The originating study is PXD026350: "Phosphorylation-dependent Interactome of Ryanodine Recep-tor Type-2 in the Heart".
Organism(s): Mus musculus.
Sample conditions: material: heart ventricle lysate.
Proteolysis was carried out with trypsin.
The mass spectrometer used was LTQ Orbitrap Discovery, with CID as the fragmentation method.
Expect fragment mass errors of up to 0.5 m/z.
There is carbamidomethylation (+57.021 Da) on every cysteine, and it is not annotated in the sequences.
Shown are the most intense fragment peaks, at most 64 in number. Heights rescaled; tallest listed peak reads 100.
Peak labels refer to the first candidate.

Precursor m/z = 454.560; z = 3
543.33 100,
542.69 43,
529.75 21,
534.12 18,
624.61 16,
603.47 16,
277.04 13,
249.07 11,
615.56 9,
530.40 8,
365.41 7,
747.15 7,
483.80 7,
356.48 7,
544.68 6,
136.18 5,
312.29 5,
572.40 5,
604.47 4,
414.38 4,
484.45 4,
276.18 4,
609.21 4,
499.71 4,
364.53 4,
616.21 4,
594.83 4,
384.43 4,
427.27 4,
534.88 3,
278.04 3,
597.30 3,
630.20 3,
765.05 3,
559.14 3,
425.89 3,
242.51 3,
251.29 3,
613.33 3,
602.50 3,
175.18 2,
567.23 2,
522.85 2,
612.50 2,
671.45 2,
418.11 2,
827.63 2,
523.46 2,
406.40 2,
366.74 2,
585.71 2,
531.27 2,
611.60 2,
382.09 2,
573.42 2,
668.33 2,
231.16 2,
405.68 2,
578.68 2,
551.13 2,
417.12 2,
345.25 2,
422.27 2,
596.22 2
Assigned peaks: Y immonium = 136.18, y1 = 175.18, a2 = 249.07, b2 or y7^3 = 277.04, y2 = 312.29, y3 = 427.27, y9^2 = 499.71, b5 or y10-H2O^2 = 534.12, y10^2 = 543.33, y5 = 597.30, y11^2 = 624.61, y6 = 668.33
Hits:
1) LYSAVCALGN[+0.9840]HR (confidence 0.98)
PTMs: deamidation on N10
Calculated mass: 1360.6558 Da
Backbone bonds with an ion: 8 of 11
Order not fixed by the main ion series: A4-C6, L8-G9